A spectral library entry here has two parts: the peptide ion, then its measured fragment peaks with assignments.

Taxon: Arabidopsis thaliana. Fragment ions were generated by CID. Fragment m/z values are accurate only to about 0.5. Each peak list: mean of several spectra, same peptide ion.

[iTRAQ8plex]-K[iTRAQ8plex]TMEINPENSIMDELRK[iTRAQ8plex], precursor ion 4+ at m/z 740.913
x: 451.43; i: 20; annotation: y1
x: 485.31; i: 20; annotation: b3²⁺
x: 549.96; i: 68; annotation: b4²⁺
x: 606.52; i: 36; annotation: b5²⁺
x: 663.01; i: 19
x: 663.71; i: 90; annotation: b6²⁺
x: 664.79; i: 23
x: 673.14; i: 20
x: 696.62; i: 20
x: 703.38; i: 18
x: 705.72; i: 41; annotation: y9²⁺
x: 709.80; i: 16
x: 711.98; i: 23; annotation: b7²⁺
x: 714.41; i: 20
x: 717.27; i: 28
x: 718.57; i: 25
x: 720.33; i: 21; annotation: y3
x: 724.68; i: 36
x: 725.58; i: 25
x: 726.55; i: 17
x: 727.44; i: 25
x: 728.53; i: 39
x: 729.60; i: 36
x: 730.68; i: 24
x: 772.40; i: 18
x: 776.80; i: 39; annotation: b8²⁺
x: 791.77; i: 16
x: 806.44; i: 22
x: 809.93; i: 24
x: 818.68; i: 98; annotation: y11²⁺
x: 819.60; i: 27
x: 823.76; i: 23
x: 832.64; i: 24
x: 833.77; i: 20
x: 839.78; i: 17
x: 847.13; i: 20
x: 853.82; i: 29
x: 866.85; i: 17
x: 867.89; i: 29
x: 875.38; i: 29; annotation: y12²⁺
x: 876.23; i: 21
x: 878.43; i: 18
x: 879.39; i: 17
x: 880.94; i: 47
x: 884.54; i: 35
x: 886.03; i: 59
x: 886.75; i: 100
x: 905.43; i: 17
x: 913.30; i: 19
x: 914.34; i: 29
x: 915.20; i: 45
x: 925.10; i: 23
x: 932.41; i: 41; annotation: y13²⁺
x: 933.21; i: 42
x: 934.23; i: 42
x: 935.04; i: 36
x: 935.78; i: 16
x: 939.02; i: 33
x: 939.90; i: 28
x: 940.57; i: 20
x: 941.24; i: 27
x: 996.87; i: 16; annotation: y14²⁺
x: 1056.71; i: 18; annotation: b13²⁺
x: 1112.81; i: 26; annotation: y16²⁺
How sure: confident

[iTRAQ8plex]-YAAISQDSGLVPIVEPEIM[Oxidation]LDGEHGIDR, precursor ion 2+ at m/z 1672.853
x: 597.47; i: 9; annotation: y5
x: 610.45; i: 8; annotation: b3
x: 723.39; i: 16; annotation: b4
x: 765.51; i: 6; annotation: y7-H2O
x: 783.48; i: 65; annotation: y7
x: 784.47; i: 20; annotation: y7 M+1
x: 938.58; i: 5; annotation: b6
x: 978.76; i: 5
x: 1053.06; i: 11
x: 1053.67; i: 45; annotation: b7
x: 1054.70; i: 18; annotation: b7 M+1
x: 1055.70; i: 5
x: 1140.65; i: 6
x: 1197.75; i: 7; annotation: b9
x: 1310.75; i: 39; annotation: b10
x: 1311.74; i: 20
x: 1391.82; i: 9; annotation: b11-H2O
x: 1409.23; i: 29
x: 1409.84; i: 100; annotation: b11
x: 1410.84; i: 65; annotation: b11 M+1
x: 1411.84; i: 17
x: 1433.83; i: 18
x: 1434.79; i: 12
x: 1479.98; i: 7
x: 1497.79; i: 30; annotation: y13
x: 1498.77; i: 22; annotation: y13 M+1
x: 1499.83; i: 10
x: 1562.68; i: 6
x: 1563.70; i: 5
x: 1585.80; i: 7
x: 1586.62; i: 15
x: 1608.81; i: 7; annotation: y14-H2O
x: 1609.78; i: 5
x: 1618.82; i: 5
x: 1620.01; i: 11; annotation: b13
x: 1621.00; i: 8; annotation: b13 M+1
x: 1623.30; i: 6
x: 1626.82; i: 10; annotation: y14
x: 1627.92; i: 6; annotation: y14 M+1
x: 1631.83; i: 14
x: 1632.74; i: 43
x: 1633.61; i: 10
x: 1640.87; i: 69
x: 1641.50; i: 88
x: 1642.15; i: 94
x: 1654.91; i: 7
x: 1655.76; i: 17
x: 1719.13; i: 7; annotation: b14
x: 1720.15; i: 6; annotation: b14 M+1
x: 1725.86; i: 7; annotation: y15
x: 1761.90; i: 6
x: 1762.98; i: 6
x: 1848.23; i: 24; annotation: b15
x: 1849.14; i: 20; annotation: b15 M+1
x: 1850.17; i: 7
x: 1872.04; i: 24
x: 1873.15; i: 23
x: 1874.14; i: 9
x: 1918.03; i: 11; annotation: y17-H2O
x: 1919.06; i: 10
x: 1936.07; i: 57; annotation: y17
x: 1937.07; i: 49; annotation: y17 M+1
x: 1938.16; i: 23
x: 1939.13; i: 6
How sure: confident

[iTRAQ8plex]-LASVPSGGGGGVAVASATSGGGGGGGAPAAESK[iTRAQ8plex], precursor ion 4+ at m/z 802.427
x: 433.29; i: 7; annotation: y1-H2O
x: 451.35; i: 7; annotation: y1
x: 453.77; i: 17; annotation: y6²⁺
x: 454.47; i: 7
x: 518.07; i: 12; annotation: y8²⁺
x: 538.46; i: 5; annotation: y2
x: 546.32; i: 17; annotation: y9²⁺
x: 547.30; i: 10
x: 548.31; i: 11; annotation: a3
x: 575.00; i: 13; annotation: y10²⁺
x: 603.53; i: 16; annotation: y11²⁺
x: 622.32; i: 5
x: 631.76; i: 13
x: 632.55; i: 6
x: 657.66; i: 11
x: 660.30; i: 23; annotation: y13²⁺
x: 661.14; i: 11
x: 675.55; i: 15; annotation: b4
x: 689.04; i: 100; annotation: y14²⁺
x: 690.02; i: 6
x: 707.56; i: 14
x: 732.54; i: 36; annotation: y15²⁺
x: 738.35; i: 5; annotation: y4
x: 743.12; i: 23; annotation: b15²⁺
x: 761.67; i: 5
x: 762.30; i: 6
x: 767.69; i: 5
x: 777.80; i: 5
x: 783.00; i: 38; annotation: y16²⁺
x: 783.73; i: 13
x: 786.71; i: 15; annotation: b16²⁺
x: 792.49; i: 9; annotation: y5-NH3
x: 812.91; i: 8; annotation: b17-H2O²⁺
x: 813.67; i: 6
x: 818.29; i: 5
x: 819.09; i: 5
x: 841.78; i: 6
x: 862.21; i: 14; annotation: y18²⁺
x: 863.29; i: 6
x: 872.89; i: 23; annotation: b18²⁺
x: 897.66; i: 8; annotation: y19²⁺
x: 898.28; i: 25
x: 899.11; i: 7
x: 906.68; i: 33; annotation: y6
x: 907.59; i: 26
x: 935.66; i: 19; annotation: b20-H2O²⁺
x: 946.86; i: 6
x: 973.01; i: 6; annotation: b21²⁺
x: 973.63; i: 6
x: 982.39; i: 7
x: 983.27; i: 6
x: 1001.58; i: 7; annotation: b22²⁺
x: 1002.48; i: 7
x: 1030.27; i: 11; annotation: b23²⁺
x: 1054.78; i: 6
x: 1055.62; i: 21
x: 1056.71; i: 16
x: 1057.56; i: 8
x: 1058.56; i: 9; annotation: b24²⁺
x: 1086.91; i: 5
x: 1142.35; i: 17; annotation: b27-H2O²⁺
x: 1151.08; i: 10; annotation: b27²⁺
x: 1151.88; i: 8
x: 1297.81; i: 7
How sure: confident

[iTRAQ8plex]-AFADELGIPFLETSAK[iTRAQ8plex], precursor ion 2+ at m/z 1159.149
x: 523.40; i: 7; annotation: b2
x: 594.37; i: 5; annotation: b3
x: 609.57; i: 2; annotation: y3
x: 710.44; i: 13; annotation: y4
x: 838.49; i: 14; annotation: b5
x: 839.54; i: 6; annotation: y5
x: 892.54; i: 5
x: 923.60; i: 3; annotation: a6
x: 952.60; i: 12; annotation: y6
x: 960.59; i: 3
x: 976.51; i: 3
x: 1007.46; i: 4
x: 1008.60; i: 30; annotation: b7
x: 1009.64; i: 12; annotation: b7 M+1
x: 1093.58; i: 15; annotation: a8
x: 1094.66; i: 5
x: 1121.69; i: 100; annotation: b8
x: 1122.70; i: 45; annotation: b8 M+1
x: 1123.69; i: 8
x: 1125.93; i: 2
x: 1127.00; i: 4
x: 1132.49; i: 2
x: 1138.31; i: 3
x: 1140.41; i: 7
x: 1141.27; i: 5
x: 1196.71; i: 92; annotation: y8
x: 1197.75; i: 37; annotation: y8 M+1
x: 1198.67; i: 7
x: 1309.84; i: 8; annotation: y9
x: 1310.82; i: 3; annotation: y9 M+1
x: 1350.79; i: 1
x: 1365.77; i: 5; annotation: b10
x: 1366.78; i: 23; annotation: y10
x: 1367.86; i: 8; annotation: y10 M+1
x: 1368.83; i: 3
x: 1479.83; i: 9; annotation: y11
x: 1481.03; i: 5; annotation: y11 M+1
x: 1590.91; i: 5
x: 1591.96; i: 4
x: 1607.86; i: 7; annotation: b12
x: 1608.88; i: 22; annotation: y12
x: 1609.98; i: 11; annotation: y12 M+1
x: 1724.06; i: 6; annotation: y13
x: 1796.27; i: 3
x: 1867.89; i: 2
x: 1941.97; i: 6; annotation: y15
How sure: confident

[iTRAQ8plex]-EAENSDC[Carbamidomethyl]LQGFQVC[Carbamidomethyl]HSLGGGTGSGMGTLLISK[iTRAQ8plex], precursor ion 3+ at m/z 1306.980
x: 538.51; i: 40; annotation: y2
x: 877.71; i: 18; annotation: y5
x: 950.37; i: 100; annotation: b6
x: 951.48; i: 19; annotation: b6 M+1
x: 1040.51; i: 21; annotation: b15²⁺
x: 1068.77; i: 22
x: 1083.94; i: 19; annotation: b16²⁺
x: 1131.56; i: 28; annotation: b17-H2O²⁺
x: 1132.54; i: 28
x: 1140.89; i: 28; annotation: b17²⁺
x: 1169.79; i: 19
x: 1173.99; i: 20
x: 1174.87; i: 19
x: 1197.83; i: 20; annotation: b19²⁺
x: 1223.64; i: 39; annotation: b8 or y9
x: 1268.57; i: 19
x: 1276.63; i: 31; annotation: b21²⁺
x: 1277.59; i: 19
x: 1284.90; i: 60; annotation: y23²⁺
x: 1289.38; i: 37
x: 1295.14; i: 58
x: 1295.90; i: 40
x: 1340.54; i: 24
x: 1351.66; i: 44; annotation: b9
x: 1367.98; i: 21; annotation: y11
x: 1442.91; i: 31; annotation: b25²⁺
x: 1476.70; i: 34
x: 1477.50; i: 26
x: 1485.46; i: 100; annotation: y26²⁺
x: 1486.39; i: 27
x: 1555.79; i: 37; annotation: b11
x: 1556.77; i: 19; annotation: b11 M+1
x: 1569.54; i: 23; annotation: b28-H2O²⁺
x: 1578.39; i: 34; annotation: b28²⁺
x: 1582.83; i: 19; annotation: y14
x: 1626.60; i: 27
x: 1634.89; i: 43; annotation: b29²⁺
x: 1635.59; i: 53
x: 1640.05; i: 27; annotation: y15
x: 1641.07; i: 22; annotation: y15 M+1
x: 1683.51; i: 38
x: 1684.48; i: 18
x: 1691.51; i: 91; annotation: b30²⁺
x: 1692.52; i: 45
x: 1726.71; i: 20
x: 1734.84; i: 37; annotation: b31²⁺
x: 1743.45; i: 27; annotation: y31²⁺
x: 1744.25; i: 40
x: 1752.91; i: 20; annotation: y16
x: 1782.93; i: 26; annotation: b13
x: 1799.13; i: 47
x: 1800.14; i: 40
x: 1808.20; i: 97
x: 1809.10; i: 43
x: 1839.83; i: 21; annotation: y17
x: 1840.84; i: 23; annotation: y17 M+1
x: 1841.70; i: 21
x: 1842.72; i: 32
x: 1849.81; i: 20
x: 1850.73; i: 51
x: 1851.74; i: 44
x: 1852.52; i: 20
x: 1879.20; i: 19
x: 1887.75; i: 21
How sure: confident

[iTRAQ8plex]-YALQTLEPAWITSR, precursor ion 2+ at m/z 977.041
x: 452.34; i: 4
x: 468.28; i: 55; annotation: b1
x: 538.46; i: 8
x: 539.42; i: 43; annotation: b2
x: 540.34; i: 8; annotation: b2 M+1
x: 662.31; i: 14; annotation: y5
x: 780.46; i: 55; annotation: b4
x: 781.49; i: 23; annotation: b4 M+1
x: 831.54; i: 57
x: 837.58; i: 16
x: 863.60; i: 25; annotation: b5-H2O
x: 873.85; i: 6
x: 890.62; i: 10
x: 891.67; i: 9
x: 941.55; i: 21; annotation: y8-H2O
x: 945.21; i: 16
x: 959.61; i: 67; annotation: y8
x: 963.02; i: 19
x: 967.78; i: 35; annotation: p-H2O²⁺
x: 994.58; i: 13; annotation: b6
x: 1072.59; i: 38; annotation: y9
x: 1073.63; i: 23; annotation: y9 M+1
x: 1123.67; i: 100; annotation: b7
x: 1124.60; i: 46; annotation: b7 M+1
x: 1125.74; i: 10
x: 1174.71; i: 34
x: 1284.73; i: 29; annotation: y11-NH3
x: 1285.75; i: 15; annotation: y11-NH3 M+1
x: 1301.70; i: 35; annotation: y11
x: 1302.79; i: 19; annotation: y11 M+1
x: 1303.57; i: 12
x: 1414.83; i: 34; annotation: y12
x: 1415.81; i: 26; annotation: y12 M+1
x: 1416.91; i: 11
x: 1466.88; i: 18
x: 1478.94; i: 6
x: 1485.90; i: 67; annotation: y13
x: 1486.99; i: 53; annotation: y13 M+1
x: 1487.93; i: 15
x: 1590.97; i: 10; annotation: b11
x: 1591.80; i: 6; annotation: b11 M+1
x: 1646.00; i: 9
x: 1647.11; i: 16
x: 1649.05; i: 68
x: 1649.93; i: 52
x: 1650.93; i: 30
x: 1731.97; i: 8
x: 1736.10; i: 9
How sure: confident